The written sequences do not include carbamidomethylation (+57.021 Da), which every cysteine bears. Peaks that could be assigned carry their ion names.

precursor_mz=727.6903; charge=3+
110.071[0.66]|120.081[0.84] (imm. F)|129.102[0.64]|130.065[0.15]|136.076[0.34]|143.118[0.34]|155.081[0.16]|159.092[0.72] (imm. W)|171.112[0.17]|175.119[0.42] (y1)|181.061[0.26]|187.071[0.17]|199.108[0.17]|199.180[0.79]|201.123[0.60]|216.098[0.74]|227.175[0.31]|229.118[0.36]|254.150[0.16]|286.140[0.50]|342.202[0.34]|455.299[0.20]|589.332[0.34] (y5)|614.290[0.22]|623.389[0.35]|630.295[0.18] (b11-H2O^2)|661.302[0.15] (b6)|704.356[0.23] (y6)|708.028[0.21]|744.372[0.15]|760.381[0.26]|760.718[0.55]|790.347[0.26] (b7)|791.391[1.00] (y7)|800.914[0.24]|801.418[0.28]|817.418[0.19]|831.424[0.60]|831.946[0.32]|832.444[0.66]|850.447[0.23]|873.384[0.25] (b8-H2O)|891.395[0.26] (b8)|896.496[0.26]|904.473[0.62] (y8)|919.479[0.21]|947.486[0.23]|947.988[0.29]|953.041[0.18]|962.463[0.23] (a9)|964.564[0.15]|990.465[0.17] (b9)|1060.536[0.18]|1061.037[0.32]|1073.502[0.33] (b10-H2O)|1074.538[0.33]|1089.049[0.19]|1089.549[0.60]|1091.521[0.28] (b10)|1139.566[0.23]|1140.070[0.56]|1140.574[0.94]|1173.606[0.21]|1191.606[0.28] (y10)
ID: ARGDNFETVTWLSDSEVVR
Match confidence: 99%
Mods: none
Chemical formula: C94H145N27O33
Calculated mass: 2180.0498 Da
Precursor mass error: -0.3 ppm
Bond coverage: 10 of 18
Source protein: Acyl-coenzyme A thioesterase MBLAC2 (MBLAC2, A5PJT0)
Location: 109-127
Protein's organism: Bos taurus
Precursor neutral mass: 2180.049 Da
Order taken from the database: A1-F6, S15-V18

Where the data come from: The biological source of the sample is Bos taurus. Proteolysis: trypsin. Data were collected with HCD fragmentation on Orbitrap Exploris 480.